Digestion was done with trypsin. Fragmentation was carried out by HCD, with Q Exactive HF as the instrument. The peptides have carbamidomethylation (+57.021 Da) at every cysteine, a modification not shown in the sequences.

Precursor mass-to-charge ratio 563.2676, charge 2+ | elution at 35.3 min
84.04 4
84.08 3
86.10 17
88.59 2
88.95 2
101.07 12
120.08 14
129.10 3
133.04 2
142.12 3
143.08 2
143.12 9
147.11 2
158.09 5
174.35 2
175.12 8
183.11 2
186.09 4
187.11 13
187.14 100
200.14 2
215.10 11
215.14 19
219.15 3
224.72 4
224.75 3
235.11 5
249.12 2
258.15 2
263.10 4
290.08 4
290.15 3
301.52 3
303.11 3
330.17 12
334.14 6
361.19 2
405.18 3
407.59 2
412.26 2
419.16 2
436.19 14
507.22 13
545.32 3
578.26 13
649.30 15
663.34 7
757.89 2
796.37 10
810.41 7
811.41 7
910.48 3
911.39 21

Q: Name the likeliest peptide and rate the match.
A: TLDFAAACEK
Conf.: 99%
Lower-ranked matches: none

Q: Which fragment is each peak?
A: 84.04 [E-H2O immonium]; 84.08 [K-NH3 immonium]; 86.10 [L/I immonium]; 120.08 [F immonium]; 129.10 [y1-H2O]; 133.04 [C(cam) immonium]; 143.08 [AA internal]; 147.11 [y1]; 187.14 [a2]; 215.14 [b2]; 235.11 [DF-CO internal]; 258.15 [y2-H2O]; 263.10 [DF internal]; 290.08 [CE internal]; 290.15 [FAA internal]; 303.11 [AAC internal]; 330.17 [b3]; 334.14 [DFA internal]; 361.19 [FAAA internal]; 405.18 [DFAA internal]; 419.16 [y3-NH3]; 436.19 [y3]; 507.22 [y4]; 578.26 [y5]; 649.30 [y6]; 796.37 [y7]; 911.39 [y8]

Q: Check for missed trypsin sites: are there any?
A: No missed cleavages.

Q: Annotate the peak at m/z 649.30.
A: Ion: y6. m/z: 649.30. Corresponds to the last 6 residues (AAACEK), charge 1+.